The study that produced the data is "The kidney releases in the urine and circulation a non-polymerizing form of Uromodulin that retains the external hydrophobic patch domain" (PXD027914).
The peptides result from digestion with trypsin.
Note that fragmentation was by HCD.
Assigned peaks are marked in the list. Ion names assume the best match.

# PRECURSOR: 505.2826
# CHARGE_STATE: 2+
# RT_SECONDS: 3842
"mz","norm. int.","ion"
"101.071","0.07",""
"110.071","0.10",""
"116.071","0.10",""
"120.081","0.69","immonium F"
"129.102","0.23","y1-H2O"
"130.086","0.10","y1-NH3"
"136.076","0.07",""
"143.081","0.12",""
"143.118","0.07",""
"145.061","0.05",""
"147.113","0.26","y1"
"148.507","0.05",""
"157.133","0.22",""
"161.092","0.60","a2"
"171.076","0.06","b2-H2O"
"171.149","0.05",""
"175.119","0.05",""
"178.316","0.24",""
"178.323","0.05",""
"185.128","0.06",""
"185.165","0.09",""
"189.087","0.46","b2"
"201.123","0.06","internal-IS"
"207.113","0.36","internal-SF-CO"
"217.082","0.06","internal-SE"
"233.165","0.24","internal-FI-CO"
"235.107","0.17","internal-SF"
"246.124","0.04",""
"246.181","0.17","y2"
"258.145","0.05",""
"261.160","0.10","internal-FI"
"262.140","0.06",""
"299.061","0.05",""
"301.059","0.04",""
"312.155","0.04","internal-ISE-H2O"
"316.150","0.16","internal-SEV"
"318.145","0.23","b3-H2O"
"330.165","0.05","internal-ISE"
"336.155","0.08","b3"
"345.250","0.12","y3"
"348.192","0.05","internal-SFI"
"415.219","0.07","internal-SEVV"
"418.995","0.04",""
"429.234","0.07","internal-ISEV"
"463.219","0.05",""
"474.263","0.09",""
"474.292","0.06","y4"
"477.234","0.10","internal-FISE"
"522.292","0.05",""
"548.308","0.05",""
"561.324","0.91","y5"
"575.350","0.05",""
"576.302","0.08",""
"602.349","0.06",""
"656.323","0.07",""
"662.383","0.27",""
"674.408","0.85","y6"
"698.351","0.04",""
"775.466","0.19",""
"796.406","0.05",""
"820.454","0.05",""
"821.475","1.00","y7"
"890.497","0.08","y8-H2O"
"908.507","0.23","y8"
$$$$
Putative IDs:
1. TSFISEVVK: 0.99
Mods: none
Theoretical neutral mass: 1008.5492 Da
Precursor mass error: +1.5 ppm
Matched intensity: 74%
Cleavages seen: 8 of 8
Neutral mass: 1008.551 Da
Residues the ladder does not order: none